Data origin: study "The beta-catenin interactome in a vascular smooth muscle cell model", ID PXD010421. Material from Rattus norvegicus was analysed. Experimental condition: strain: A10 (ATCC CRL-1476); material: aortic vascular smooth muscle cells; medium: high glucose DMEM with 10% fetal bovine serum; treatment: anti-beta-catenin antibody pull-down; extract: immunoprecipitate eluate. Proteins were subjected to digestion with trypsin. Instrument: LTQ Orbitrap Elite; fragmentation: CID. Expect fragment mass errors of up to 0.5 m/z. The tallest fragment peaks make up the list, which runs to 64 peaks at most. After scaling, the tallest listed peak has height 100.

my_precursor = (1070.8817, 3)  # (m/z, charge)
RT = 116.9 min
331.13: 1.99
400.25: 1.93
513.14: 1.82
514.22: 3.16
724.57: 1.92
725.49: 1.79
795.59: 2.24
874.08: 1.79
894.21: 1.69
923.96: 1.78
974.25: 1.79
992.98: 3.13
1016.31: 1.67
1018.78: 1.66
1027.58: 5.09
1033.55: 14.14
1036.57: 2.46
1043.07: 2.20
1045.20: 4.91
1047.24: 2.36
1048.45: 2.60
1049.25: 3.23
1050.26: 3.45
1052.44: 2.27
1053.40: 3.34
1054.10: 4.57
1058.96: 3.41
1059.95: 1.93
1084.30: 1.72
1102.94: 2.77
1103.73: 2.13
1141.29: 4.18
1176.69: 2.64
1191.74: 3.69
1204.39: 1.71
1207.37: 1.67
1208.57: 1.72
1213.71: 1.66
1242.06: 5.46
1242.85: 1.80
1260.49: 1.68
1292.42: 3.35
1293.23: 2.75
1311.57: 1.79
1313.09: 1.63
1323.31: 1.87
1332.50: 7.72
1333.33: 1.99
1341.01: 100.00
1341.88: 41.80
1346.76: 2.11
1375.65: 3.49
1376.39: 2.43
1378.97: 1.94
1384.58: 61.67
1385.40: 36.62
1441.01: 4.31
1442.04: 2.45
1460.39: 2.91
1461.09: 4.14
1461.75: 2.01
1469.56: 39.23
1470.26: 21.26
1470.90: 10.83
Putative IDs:
  IC(+57.02)GLSPTTTLAIYFEVVNQH(+57.02)NAPIPQGGR (confidence 35%)
Neutral mass: 3209.623 Da
Annotated peaks: [(514.22, "y5"), (795.59, "y8"), (1033.55, "y28³⁺"), (1048.45, "y18²⁺"), (1341.01, "y24²⁺"), (1384.58, "y25²⁺"), (1441.01, "y26²⁺"), (1460.39, "y27-H2O²⁺"), (1461.75, "b26²⁺"), (1469.56, "y27²⁺")]